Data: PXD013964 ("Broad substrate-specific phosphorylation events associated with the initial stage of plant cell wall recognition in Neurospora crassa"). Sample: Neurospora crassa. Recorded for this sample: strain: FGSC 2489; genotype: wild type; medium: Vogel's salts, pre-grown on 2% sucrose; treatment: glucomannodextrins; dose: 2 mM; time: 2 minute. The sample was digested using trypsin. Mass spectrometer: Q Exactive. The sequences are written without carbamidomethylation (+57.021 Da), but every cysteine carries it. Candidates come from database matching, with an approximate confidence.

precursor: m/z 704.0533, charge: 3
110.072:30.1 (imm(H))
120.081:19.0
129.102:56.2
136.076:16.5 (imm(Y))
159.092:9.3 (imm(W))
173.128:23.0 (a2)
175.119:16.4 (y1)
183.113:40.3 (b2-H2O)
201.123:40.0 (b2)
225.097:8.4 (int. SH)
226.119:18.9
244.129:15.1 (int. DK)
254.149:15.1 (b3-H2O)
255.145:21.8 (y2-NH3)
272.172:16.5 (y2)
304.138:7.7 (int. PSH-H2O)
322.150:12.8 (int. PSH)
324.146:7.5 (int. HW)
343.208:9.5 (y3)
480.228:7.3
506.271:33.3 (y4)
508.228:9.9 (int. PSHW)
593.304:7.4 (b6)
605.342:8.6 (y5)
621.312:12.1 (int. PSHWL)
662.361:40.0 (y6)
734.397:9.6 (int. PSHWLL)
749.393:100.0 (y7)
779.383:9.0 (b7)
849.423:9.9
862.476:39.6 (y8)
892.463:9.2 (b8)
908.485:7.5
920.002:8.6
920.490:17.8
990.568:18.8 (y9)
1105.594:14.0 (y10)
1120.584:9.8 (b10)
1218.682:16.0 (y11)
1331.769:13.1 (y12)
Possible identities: {"LSAPSHWLLDKLSGVYAPR": "99%"}
Modifications: none
Calculated mass: 2109.1371 Da
Error: +0.5 ppm
Share of listed intensity explained: 82%
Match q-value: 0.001
Protein: 40S ribosomal protein S4 (NCU02181, Q7SE03)
Residues: 12-30
Measured neutral mass: 2109.138 Da
Order not fixed by the main ion series: L1-S2, A3-H6